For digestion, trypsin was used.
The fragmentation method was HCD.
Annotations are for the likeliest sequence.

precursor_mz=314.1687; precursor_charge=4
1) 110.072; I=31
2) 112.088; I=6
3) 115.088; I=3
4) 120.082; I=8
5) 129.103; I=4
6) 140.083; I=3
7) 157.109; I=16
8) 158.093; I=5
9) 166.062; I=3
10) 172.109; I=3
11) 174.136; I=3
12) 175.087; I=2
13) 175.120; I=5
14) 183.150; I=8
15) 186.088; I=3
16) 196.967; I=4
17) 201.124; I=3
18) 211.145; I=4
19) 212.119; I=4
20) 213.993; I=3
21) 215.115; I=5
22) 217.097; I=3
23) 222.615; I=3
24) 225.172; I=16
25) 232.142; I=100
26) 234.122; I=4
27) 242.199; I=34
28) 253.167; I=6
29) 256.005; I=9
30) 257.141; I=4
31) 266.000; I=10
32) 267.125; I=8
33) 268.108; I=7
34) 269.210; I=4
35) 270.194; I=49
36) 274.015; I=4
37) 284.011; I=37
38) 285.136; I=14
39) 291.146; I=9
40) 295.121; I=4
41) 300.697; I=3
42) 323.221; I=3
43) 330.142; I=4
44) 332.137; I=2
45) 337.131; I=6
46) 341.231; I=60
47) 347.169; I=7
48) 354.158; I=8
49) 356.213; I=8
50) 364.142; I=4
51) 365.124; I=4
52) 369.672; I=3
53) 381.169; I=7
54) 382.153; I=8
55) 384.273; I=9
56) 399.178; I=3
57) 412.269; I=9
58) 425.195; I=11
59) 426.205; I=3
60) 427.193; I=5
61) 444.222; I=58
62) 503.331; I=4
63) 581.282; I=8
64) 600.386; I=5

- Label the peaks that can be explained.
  {"y1 +R": 175.12, "y2 +G": 232.14, "y3 +D": 347.17, "y4 +P": 444.22, "y4 2+": 222.62, "y5 +H": 581.28, "y5 2+": 291.15, "b2 +RL": 270.19, "b3 +A": 341.23, "b4 +A": 412.27, "y1-H2O": 157.11, "y1-NH3": 158.09, "y2-NH3": 215.12, "y3-NH3": 330.14, "y4-NH3": 427.19, "b2-NH3": 253.17, "b3-H2O": 323.22, "a2": 242.20, "a4": 384.27, "internal-AN": 186.09, "internal-FH-CO": 257.14, "internal-FH": 285.14, "internal-NFH": 399.18, "imm H": 110.07, "imm R-NH3": 112.09, "imm F": 120.08}

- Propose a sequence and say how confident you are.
  RLAANFHPDGR, high

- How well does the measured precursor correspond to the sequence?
  The calculated m/z equals 314.1679; accordingly, the error equals +2.5 ppm.

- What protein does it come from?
  TBC1 domain family member 25 (TBC1D25, Q3MII6), residues 361 to 371.

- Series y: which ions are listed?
  y1, y2, y3, y4 and y5.

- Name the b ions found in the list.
  b2, b3 and b4.